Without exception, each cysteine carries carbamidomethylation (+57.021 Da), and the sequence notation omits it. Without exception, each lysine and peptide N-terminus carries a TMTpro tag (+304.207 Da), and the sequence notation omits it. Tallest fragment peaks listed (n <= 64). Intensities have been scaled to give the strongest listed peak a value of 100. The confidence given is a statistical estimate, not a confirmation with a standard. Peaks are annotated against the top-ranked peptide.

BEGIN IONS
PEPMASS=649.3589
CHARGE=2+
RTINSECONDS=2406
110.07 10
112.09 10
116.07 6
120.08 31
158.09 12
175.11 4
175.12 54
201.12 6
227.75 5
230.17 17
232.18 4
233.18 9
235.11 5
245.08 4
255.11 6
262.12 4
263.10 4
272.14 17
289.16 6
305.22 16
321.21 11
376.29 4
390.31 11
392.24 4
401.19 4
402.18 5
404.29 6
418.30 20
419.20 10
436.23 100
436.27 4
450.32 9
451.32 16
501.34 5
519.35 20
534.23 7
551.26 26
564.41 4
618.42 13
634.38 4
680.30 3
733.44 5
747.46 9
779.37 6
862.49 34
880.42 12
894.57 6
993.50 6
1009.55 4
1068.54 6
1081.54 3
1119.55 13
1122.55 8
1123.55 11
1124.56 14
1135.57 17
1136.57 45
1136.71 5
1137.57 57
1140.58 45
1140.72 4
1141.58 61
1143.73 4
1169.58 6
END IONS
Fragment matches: 175.12 y1, 289.16 y2, 436.23 y3, 551.26 y4, 680.30 y5, 779.37 y6, 880.42 y7, 418.30 b1, 519.35 b2, 618.42 b3, 747.46 b4, 862.49 b5, 1009.55 b6, 158.09 y1-NH3, 272.14 y2-NH3, 419.20 y3-NH3, 534.23 y4-NH3, 501.34 b2-H2O, 390.31 a1, 201.12 int(TV), 235.11 int(DF-CO), 245.08 int(ED), 262.12 int(FN), 263.10 int(DF), 112.09 imm(R-NH3), 120.08 imm(F), 305.22 whole tag
Leading candidate: LTVEDFNR, 0.99
Molecular formula: C51[13C]7H93N13[15N]2O18 | Calculated mass: 1296.6999 Da | Precursor error: +2.6 ppm | Matched intensity: 50% | Protein match: TAF6-like RNA polymerase II p300/CBP-associated factor-associated factor 65 kDa subunit 6L (TAF6L, Q9Y6J9) | Position in protein: 63-70 | Organism: Homo sapiens | Observed mass: 1296.703 Da | Residues the ladder does not order: none

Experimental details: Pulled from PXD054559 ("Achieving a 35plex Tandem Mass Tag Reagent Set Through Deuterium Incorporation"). The analysed material came from Homo sapiens. Sample conditions: material: cells. Digestion protease: trypsin. The spectra were recorded with HCD fragmentation.